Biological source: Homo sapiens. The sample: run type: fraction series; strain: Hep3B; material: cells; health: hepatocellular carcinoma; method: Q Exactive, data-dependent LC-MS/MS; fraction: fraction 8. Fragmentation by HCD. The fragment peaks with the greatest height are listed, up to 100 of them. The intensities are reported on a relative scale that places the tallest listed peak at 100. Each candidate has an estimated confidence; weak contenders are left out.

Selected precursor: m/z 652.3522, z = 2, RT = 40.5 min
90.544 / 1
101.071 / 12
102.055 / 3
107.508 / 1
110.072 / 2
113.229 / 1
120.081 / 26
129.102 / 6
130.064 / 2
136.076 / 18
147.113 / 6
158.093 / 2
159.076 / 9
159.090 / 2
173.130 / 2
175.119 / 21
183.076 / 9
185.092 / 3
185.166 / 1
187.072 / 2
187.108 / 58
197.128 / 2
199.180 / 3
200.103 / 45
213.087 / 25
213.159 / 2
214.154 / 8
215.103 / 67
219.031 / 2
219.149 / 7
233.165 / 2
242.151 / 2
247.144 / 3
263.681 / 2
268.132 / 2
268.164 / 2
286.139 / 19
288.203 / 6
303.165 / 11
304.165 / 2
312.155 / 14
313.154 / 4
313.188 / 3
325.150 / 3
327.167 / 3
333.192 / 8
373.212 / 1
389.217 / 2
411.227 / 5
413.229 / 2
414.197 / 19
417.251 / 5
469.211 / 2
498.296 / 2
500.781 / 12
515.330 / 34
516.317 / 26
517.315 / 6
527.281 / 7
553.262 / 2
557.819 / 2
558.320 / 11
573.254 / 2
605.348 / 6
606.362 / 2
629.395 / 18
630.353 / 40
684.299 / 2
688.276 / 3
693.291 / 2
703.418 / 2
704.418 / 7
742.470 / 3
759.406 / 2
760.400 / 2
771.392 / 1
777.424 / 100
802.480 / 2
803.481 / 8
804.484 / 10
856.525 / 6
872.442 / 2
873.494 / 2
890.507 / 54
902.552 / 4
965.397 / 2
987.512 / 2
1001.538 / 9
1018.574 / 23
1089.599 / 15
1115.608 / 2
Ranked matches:
- DVAQIFN[Deamidated]NILR (90%)
- DVAQIFNN[Deamidated]ILR (10%)
Mods: deamidation on N7
Theoretical neutral mass: 1302.6932 Da
Mass error: -2.6 ppm
From protein: Calcium-binding protein 39 (CAB39, Q9Y376)
Location: 97-107
Taxon: Homo sapiens
Observed mass: 1302.690 Da
Marked peaks for the leading candidate: 175.12 -> y1 +R, 288.20 -> y2 +L, 515.33 -> y4 +NI, 630.35 -> y5 +N[Deamidated], 777.42 -> y6 +F, 389.22 -> y6++, 890.51 -> y7 +I, 1018.57 -> y8 +Q, 1089.60 -> y9 +A, 215.10 -> b2 +DV, 286.14 -> b3 +A, 414.20 -> b4 +Q, 527.28 -> b5 +I, 158.09 -> y1-NH3, 498.30 -> y4-NH3, 760.40 -> y6-NH3, 873.49 -> y7-NH3, 1001.54 -> y8-NH3, 268.13 -> b3-H2O, 187.11 -> a2, 200.10 -> internal AQ, 214.15 -> internal QI-CO, 242.15 -> internal QI, 313.19 -> internal AQI, 101.07 -> imm Q, 120.08 -> imm F